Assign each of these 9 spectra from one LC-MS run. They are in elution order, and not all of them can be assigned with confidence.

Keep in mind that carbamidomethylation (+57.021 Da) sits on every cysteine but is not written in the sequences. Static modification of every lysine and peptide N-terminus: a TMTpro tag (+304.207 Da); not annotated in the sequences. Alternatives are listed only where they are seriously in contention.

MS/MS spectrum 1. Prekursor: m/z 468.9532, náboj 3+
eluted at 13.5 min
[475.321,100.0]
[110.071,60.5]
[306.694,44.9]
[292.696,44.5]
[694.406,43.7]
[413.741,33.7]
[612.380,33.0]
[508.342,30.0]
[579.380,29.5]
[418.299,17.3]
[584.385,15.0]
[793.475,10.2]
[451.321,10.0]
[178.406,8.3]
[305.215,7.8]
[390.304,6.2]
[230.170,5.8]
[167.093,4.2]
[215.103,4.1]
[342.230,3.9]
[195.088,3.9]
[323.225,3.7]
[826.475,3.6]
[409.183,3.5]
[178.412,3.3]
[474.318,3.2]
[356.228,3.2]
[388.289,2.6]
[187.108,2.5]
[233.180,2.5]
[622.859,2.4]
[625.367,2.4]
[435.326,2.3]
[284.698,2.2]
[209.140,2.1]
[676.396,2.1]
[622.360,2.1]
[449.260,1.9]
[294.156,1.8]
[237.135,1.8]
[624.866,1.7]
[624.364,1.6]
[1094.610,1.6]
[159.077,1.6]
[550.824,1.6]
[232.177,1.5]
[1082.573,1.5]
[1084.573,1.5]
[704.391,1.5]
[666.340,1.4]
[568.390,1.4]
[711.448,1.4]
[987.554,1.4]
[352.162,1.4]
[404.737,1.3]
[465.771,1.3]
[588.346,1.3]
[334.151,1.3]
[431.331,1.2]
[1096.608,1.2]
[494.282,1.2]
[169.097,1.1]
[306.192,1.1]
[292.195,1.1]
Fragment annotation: y(1) +K (451.321), y(3) +NE (694.406), y(4) +V (793.475), y(5)^2 +H (465.771), y(6) +G (987.554), y(6)^2 (494.282), b(1) +I (418.299), b(2) +G (475.321), b(3) +H (612.380), b(3)^2 (306.694), b(4) +V (711.448), b(4)^2 (356.228), y(3)-H2O (676.396), b(5)-NH3^2 (404.737), a(1) (390.304), a(3) (584.385), int GH-CO (167.093), int GH (195.088), int HV-CO (209.140), int HV (237.135), int GHV (294.156), Imm-H (110.071), cleaved tag (305.215)
Best candidate: IGHVNEK (tentative, 50%) / IHGVNEK (doubtful, 20%)
The order of two neighbouring residues is in doubt.

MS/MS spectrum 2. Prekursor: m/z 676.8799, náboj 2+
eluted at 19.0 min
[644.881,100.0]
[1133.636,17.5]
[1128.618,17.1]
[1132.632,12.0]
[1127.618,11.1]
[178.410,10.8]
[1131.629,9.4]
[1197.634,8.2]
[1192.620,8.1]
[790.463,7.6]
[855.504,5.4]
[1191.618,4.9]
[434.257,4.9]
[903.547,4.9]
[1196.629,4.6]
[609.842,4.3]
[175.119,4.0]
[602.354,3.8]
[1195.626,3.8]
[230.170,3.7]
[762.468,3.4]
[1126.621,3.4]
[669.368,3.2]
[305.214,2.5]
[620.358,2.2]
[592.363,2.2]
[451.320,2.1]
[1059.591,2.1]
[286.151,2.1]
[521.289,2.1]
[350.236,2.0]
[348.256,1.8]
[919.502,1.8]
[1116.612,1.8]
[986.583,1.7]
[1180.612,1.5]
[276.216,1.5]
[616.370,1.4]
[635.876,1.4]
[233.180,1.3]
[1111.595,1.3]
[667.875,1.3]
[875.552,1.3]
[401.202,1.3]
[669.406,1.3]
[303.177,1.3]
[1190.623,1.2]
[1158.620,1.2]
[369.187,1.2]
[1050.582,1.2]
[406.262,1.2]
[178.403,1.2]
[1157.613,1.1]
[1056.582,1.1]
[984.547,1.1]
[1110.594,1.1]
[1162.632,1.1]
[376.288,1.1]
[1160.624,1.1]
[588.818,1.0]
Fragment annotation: y(1) +R (175.119), y(2) +Q (303.177), y(8) (919.502), b(1) +E (434.257), b(2) +S (521.289), b(3) +V (620.358), b(5) +GI (790.463), b(6) +L (903.547), b(7) +M(ox) (1050.582), y(2)-NH3 (286.151), y(6)-CH4SO (669.406), y(8)-CH4SO (855.504), b(7)-CH4SO (986.583), b(8)-H2O (1160.624), a(1) (406.262), a(3) (592.363), a(5) (762.468), a(6) (875.552), p-CH4SO^2 (644.881), p-H2O^2 (667.875), cleaved tag (305.214)
Best candidate: ESVGILM(ox)QR (fairly confident, 90%)
PTMs: oxidation on M7 | Matched intensity: 49% | Stretches of unproven order: G4-I5

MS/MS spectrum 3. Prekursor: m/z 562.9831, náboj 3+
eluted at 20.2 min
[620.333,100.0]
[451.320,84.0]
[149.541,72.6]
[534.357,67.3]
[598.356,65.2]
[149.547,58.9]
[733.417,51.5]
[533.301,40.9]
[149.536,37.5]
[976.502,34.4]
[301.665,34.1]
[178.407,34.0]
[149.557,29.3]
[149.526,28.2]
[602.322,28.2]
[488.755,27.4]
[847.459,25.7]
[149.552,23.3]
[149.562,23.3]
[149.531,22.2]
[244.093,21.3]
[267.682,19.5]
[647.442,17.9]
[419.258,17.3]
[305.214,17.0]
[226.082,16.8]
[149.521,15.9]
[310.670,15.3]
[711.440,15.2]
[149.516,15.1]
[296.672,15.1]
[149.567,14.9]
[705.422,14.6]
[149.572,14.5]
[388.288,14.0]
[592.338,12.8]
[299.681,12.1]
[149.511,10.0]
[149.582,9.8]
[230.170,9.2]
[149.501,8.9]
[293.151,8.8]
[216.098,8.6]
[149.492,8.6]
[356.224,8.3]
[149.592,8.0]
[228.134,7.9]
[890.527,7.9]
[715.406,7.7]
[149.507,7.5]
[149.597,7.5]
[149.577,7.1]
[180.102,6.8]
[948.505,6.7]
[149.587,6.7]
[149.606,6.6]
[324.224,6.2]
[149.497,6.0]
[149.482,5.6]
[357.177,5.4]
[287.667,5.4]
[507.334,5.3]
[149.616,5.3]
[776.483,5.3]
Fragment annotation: y(1) +K (451.320), y(2) +M(ox) (598.356), y(2)^2 (299.681), y(3) +L (711.440), y(3)^2 (356.224), b(1) +N (419.258), b(2) +N (533.301), b(3) +S (620.333), b(4) +L (733.417), b(5) +N (847.459), b(6) +E (976.502), y(2)-CH4SO (534.357), y(2)-CH4SO^2 (267.682), y(3)-CH4SO (647.442), y(3)-CH4SO^2 (324.224), y(4)-CH4SO (776.483), y(5)-CH4SO (890.527), b(3)-H2O (602.322), b(4)-H2O (715.406), a(3) (592.338), a(4) (705.422), a(6) (948.505), int LNE (357.177), cleaved tag (305.214)
Best candidate: NNSLNELM(ox)K (confident, 99%)
PTMs: oxidation on M8 | Matched intensity: 50% | Stretches of unproven order: none

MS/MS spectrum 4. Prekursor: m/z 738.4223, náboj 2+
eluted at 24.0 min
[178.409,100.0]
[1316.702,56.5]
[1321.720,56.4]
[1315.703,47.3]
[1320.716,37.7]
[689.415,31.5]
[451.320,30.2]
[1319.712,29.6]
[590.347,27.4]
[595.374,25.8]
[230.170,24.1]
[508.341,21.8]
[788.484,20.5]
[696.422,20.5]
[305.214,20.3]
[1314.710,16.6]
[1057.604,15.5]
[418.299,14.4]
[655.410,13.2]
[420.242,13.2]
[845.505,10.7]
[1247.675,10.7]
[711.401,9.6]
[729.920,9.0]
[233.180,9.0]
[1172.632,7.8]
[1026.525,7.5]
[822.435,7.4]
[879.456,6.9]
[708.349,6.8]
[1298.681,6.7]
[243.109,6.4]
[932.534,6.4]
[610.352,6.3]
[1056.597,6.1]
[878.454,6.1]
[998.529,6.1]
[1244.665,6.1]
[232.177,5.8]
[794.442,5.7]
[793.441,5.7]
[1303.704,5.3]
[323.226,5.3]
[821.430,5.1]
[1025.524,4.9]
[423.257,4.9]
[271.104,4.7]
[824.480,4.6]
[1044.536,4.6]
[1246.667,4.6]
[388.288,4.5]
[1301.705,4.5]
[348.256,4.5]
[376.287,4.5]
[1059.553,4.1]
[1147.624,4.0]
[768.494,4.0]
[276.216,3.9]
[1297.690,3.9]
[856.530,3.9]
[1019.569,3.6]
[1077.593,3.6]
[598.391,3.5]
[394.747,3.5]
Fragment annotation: y(1) +K (451.320), y(2) +F (598.391), y(3) +G (655.410), y(4) +L (768.494), y(8) (1056.597), b(1) +D (420.242), b(5) (708.349), b(6) +L (821.430), b(7) +G (878.454), b(8) +F (1025.524), a(6) (793.441), cleaved tag (305.214), a(6) iso1 (794.442), b(7) iso1 (879.456)
Best candidate: DGGSSLGFK (fairly confident, 90%)
PTMs: only the fixed ones | Matched intensity: 15% | Stretches of unproven order: G2-S5

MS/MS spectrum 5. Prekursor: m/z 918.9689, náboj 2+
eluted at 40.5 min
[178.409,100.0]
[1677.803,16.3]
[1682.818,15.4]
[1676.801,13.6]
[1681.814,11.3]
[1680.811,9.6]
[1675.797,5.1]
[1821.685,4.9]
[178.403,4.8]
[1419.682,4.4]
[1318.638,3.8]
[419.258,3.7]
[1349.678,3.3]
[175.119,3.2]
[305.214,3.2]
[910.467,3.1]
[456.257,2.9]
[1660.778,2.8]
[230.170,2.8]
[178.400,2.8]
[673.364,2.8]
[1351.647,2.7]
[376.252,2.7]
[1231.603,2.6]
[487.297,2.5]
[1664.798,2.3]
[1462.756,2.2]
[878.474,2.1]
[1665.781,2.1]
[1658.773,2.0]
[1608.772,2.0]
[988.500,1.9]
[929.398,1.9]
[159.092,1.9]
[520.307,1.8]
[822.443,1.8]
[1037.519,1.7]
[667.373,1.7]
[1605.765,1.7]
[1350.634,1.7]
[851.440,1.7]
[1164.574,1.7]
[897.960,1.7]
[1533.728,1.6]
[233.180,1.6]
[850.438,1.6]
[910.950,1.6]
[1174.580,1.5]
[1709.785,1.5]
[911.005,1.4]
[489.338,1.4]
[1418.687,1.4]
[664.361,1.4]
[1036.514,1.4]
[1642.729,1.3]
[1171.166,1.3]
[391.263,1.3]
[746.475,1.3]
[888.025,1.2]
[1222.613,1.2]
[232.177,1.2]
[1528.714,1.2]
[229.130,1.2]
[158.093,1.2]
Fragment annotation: y(1) +R (175.119), y(4) +LQA (487.297), y(6) +GE (673.364), y(12) (1418.687), b(1) +N (419.258), b(2) +T (520.307), b(4) +SG (664.361), b(5) +W (850.438), b(6) +W (1036.514), b(7) +Q (1164.574), b(9) +GE (1350.634), y(1)-NH3 (158.093), y(2)-NH3 (229.130), a(1) (391.263), a(5) (822.443), p-NH3^2 (910.467), Imm-W (159.092), cleaved tag (305.214), b(5) iso1 (851.440), b(6) iso1 (1037.519), b(9) iso1 (1351.647)
Best candidate: NTSGWWQGELQAR (fairly confident, 90%)
PTMs: only the fixed ones | Matched intensity: 15% | Stretches of unproven order: S3-G4, G8-E9, L10-A12

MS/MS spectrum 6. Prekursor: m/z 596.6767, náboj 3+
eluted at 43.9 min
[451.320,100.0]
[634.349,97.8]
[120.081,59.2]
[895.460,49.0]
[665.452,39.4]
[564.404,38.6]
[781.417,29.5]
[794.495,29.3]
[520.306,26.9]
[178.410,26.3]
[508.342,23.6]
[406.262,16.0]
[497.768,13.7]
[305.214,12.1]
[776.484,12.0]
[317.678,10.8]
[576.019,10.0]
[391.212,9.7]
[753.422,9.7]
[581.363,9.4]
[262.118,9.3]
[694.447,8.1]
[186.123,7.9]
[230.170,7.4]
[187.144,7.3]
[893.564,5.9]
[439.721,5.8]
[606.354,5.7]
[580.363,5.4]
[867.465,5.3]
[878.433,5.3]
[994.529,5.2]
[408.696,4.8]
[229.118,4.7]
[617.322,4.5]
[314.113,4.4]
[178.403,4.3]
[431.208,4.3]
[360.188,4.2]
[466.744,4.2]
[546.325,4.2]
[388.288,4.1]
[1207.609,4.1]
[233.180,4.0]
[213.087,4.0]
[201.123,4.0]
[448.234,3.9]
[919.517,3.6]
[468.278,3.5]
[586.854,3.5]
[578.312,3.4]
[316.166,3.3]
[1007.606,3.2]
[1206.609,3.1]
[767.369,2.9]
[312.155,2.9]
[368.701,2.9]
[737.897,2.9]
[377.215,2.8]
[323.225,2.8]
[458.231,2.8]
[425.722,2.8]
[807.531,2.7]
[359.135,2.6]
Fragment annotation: y(1) +K (451.320), y(2) +L (564.404), y(3) +T (665.452), y(4) +E (794.495), y(5) +V (893.564), y(6) +N (1007.606), b(1) +T (406.262), b(2) +N (520.306), b(3) +N (634.349), b(4) +F (781.417), b(5) +N (895.460), b(6) +V (994.529), y(4)-H2O (776.484), b(3)-NH3 (617.322), b(5)-NH3 (878.433), b(8)-H2O (1206.609), a(3) (606.354), a(4) (753.422), a(5) (867.465), int VE-CO (201.123), int VE (229.118), int NF (262.118), Imm-F (120.081), cleaved tag (305.214), b(8)-H2O iso1 (1207.609)
Best candidate: TNNFNVETLK (confident, 99%)
PTMs: only the fixed ones | Matched intensity: 71% | Stretches of unproven order: none

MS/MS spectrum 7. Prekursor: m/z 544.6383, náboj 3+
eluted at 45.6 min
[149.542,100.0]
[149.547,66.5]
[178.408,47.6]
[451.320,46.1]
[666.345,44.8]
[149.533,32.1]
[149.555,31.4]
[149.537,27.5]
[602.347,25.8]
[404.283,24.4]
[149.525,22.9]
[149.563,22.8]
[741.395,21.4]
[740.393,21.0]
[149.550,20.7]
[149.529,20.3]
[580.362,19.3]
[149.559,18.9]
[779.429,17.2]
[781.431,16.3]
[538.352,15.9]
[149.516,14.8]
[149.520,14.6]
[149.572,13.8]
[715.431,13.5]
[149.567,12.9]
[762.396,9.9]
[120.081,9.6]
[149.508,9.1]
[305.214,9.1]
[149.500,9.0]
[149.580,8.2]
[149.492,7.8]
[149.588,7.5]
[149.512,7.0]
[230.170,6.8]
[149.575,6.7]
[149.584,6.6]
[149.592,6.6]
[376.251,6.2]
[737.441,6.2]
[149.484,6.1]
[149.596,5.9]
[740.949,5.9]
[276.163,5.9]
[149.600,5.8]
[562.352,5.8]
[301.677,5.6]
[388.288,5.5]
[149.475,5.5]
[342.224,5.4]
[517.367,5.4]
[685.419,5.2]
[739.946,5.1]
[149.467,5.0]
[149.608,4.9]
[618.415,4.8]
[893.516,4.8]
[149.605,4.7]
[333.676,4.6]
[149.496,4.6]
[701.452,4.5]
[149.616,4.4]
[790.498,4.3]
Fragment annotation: y(1) +K (451.320), y(2) +E (580.362), y(3) +C (740.393), b(1) +V (404.283), b(3) +M(ox)D (666.345), b(4) +L (779.429), y(2)-H2O (562.352), b(3)-CH4SO (602.347), b(4)-CH4SO (715.431), cleaved tag (305.214)
Best candidate: VM(ox)DLICEK (confident, 99%)
PTMs: oxidation on M2 | Matched intensity: 23% | Stretches of unproven order: M2-D3

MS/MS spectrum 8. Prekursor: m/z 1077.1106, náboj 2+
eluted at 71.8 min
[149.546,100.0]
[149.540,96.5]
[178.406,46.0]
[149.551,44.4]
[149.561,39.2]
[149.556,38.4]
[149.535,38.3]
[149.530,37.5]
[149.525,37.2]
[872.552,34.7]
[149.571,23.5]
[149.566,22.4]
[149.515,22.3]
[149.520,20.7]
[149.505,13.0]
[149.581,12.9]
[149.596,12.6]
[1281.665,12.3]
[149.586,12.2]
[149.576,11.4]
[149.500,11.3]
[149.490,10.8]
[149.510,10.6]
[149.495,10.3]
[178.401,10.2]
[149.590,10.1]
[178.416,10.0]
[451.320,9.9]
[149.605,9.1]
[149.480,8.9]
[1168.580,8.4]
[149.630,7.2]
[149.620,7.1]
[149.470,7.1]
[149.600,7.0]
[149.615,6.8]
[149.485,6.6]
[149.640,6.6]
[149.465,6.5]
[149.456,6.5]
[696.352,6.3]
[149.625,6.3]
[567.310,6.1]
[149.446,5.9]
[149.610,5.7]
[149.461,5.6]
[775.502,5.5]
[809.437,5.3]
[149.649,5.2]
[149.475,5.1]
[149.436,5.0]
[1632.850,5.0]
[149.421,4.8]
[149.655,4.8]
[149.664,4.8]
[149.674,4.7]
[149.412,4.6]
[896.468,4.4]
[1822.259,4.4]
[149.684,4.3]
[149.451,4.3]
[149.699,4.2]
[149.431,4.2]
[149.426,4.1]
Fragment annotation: y(1) +K (451.320), y(4) +PNL (775.502), y(5) +P (872.552), b(2) +FD (567.310), b(3) +E (696.352), b(4) +L (809.437), b(5) +S (896.468), b(8) +ASN (1168.580), b(9) +L (1281.665)
Best candidate: FDELSASNLPPNLK (fairly confident, 90%)
PTMs: only the fixed ones | Matched intensity: 10% | Stretches of unproven order: F1-D2, A6-N8, P11-L13

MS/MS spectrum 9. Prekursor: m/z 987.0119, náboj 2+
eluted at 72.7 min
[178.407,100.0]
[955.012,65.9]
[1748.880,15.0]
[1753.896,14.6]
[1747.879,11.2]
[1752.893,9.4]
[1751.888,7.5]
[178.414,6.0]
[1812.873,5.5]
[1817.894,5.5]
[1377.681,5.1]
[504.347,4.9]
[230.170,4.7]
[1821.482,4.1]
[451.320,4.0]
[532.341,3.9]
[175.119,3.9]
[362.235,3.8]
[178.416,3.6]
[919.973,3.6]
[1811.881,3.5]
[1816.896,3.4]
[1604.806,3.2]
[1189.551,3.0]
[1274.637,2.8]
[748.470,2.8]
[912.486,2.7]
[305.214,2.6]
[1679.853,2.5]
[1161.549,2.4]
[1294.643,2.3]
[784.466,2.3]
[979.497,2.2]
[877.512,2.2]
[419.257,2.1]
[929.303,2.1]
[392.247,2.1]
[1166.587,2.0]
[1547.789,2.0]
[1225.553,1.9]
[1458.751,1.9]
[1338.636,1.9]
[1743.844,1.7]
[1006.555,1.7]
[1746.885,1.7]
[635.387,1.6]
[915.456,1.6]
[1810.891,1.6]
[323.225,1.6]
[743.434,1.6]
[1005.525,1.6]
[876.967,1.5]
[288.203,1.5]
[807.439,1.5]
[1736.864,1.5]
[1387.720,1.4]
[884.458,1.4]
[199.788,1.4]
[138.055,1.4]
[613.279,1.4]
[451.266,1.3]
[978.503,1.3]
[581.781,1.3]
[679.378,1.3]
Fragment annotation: y(1) +R (175.119), y(2) +L (288.203), y(3) +Y (451.266), y(5) +IA (635.387), y(6) +L (748.470), y(7) +E (877.512), y(8) +E (1006.555), y(9) +C (1166.587), y(10) +Q (1294.643), b(1) +G (362.235), b(2) +G (419.257), b(3) +L (532.341), b(4) +M(ox) (679.378), b(5) +Q (807.439), b(8) +CEE (1225.553), b(9) +L (1338.636), y(11)-CH4SO (1377.681), y(13)-CH4SO (1547.789), b(5)-CH4SO (743.434), b(8)-CH4SO (1161.549), b(9)-CH4SO (1274.637), b(10)-CH4SO (1387.720), b(11)-CH4SO (1458.751), a(3) (504.347), p-CH4SO^2 (955.012), p-NH3^2 (978.503), cleaved tag (305.214)
Best candidate: GGLM(ox)QCEELIAYLR (fairly confident, 90%)
PTMs: oxidation on M4 | Matched intensity: 35% | Stretches of unproven order: I10-A11

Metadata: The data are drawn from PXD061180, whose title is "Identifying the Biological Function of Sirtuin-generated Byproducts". organism=Homo sapiens. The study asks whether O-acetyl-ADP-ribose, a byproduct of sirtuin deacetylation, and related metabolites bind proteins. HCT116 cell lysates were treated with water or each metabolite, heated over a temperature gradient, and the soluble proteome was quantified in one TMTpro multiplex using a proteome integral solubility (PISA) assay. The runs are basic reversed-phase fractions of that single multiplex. The sample: strain: HCT116; material: cell lysate; extract: soluble fraction after 48-58 °C heat gradient; multiplexed treatments: water control, O-acetyl-ADP-ribose, ADP-ribose, nicotinamide, NAD, AMP (1 mM each). Peptides were produced with trypsin as the protease. MS2 spectra: HCD, acquired on Orbitrap Fusion Lumos.